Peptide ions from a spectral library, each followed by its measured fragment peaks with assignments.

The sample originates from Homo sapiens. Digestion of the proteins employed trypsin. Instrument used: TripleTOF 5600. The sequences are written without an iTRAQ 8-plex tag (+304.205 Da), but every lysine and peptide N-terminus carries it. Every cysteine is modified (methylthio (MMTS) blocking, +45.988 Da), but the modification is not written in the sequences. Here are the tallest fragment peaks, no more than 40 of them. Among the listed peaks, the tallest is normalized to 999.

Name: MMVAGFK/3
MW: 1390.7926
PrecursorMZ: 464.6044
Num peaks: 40
103.057 37
104.054 106 imm. M
139.086 47
141.096 126
143.103 176
145.105 149
147.110 105
153.110 63
177.103 172
201.183 395
203.186 141
205.190 51
215.124 48
219.193 200
221.195 57
223.201 45
304.221 58
305.210 199 intact tag
404.275 75
408.254 119 a1
418.294 78
435.249 83
436.252 999 b1
437.246 86
450.316 43
451.316 831 y1
532.338 104
539.298 183 a2
564.396 42
566.293 60
567.289 846 b2
598.382 110
598.389 36 y2
638.368 83 a3
645.414 47
655.401 184 y3
666.360 297 b3
726.453 106 y4
737.392 51 b4
794.424 115 b5
Confidence: very strong

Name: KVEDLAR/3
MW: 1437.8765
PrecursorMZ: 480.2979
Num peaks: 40
110.070 120
112.086 150
139.087 128
141.096 270
143.100 343
145.104 347
147.109 181
157.100 158
158.088 391
159.106 150
160.088 193
161.111 189
162.096 173
163.111 153
175.119 595 y1
188.152 83
201.184 865
203.185 312
205.193 158
219.192 289
221.200 105
229.123 113 y4-NH3^2+
304.231 100
305.208 184
305.212 263
322.230 98
323.223 135
344.144 98
359.243 586 y3
376.243 120
418.297 117
440.272 76
451.314 142
474.270 143 y4
567.847 218
702.390 113 y6
712.369 78
737.515 150 b1
1080.660 135 b4
1438.890 999 parent
Confidence: strong